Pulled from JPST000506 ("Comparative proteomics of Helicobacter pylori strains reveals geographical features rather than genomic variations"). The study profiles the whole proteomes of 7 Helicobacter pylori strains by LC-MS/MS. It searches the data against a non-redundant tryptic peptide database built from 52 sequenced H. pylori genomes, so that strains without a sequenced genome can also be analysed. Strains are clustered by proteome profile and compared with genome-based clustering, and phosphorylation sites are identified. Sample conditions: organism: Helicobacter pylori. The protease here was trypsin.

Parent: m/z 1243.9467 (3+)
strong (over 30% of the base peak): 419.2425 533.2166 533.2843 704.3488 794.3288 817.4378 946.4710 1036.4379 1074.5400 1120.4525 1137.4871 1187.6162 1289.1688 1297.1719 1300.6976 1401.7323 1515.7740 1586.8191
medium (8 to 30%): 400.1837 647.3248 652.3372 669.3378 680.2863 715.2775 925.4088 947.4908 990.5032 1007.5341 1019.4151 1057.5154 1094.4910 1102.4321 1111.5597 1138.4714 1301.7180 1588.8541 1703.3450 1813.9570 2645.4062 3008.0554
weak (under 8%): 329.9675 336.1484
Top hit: [Carbamidomethyl]-TSTADFNNQTPQINQAQNLANTLIQELGNNPFR
Confidence: 0.30
Alternative assignments: TSTAD[Carbamidomethyl]FNNQTPQINQAQNLANTLIQELGNNPFR - 0.10; none of these - 0.60
The fragments leave the site open.
Observed mass: 3728.818 Da
Marked peaks for the leading candidate:
b4-H2O: 400.1837
y3: 419.2425
b5: 533.2166
y4: 533.2843
y5: 647.3248
int PQINQA: 652.3372
b6: 680.2863
y6: 704.3488
b7: 794.3288
y7: 817.4378
y8: 946.4710
b9-NH3: 1019.4151
b9: 1036.4379
y9-NH3: 1057.5154
y9: 1074.5400
b10-NH3: 1120.4525
b10: 1137.4871
b10 M+1: 1138.4714
y10: 1187.6162
y23^2: 1297.1719
y11: 1300.6976
y11 M+1: 1301.7180
y12: 1401.7323
y13: 1515.7740
y14: 1586.8191
y16: 1813.9570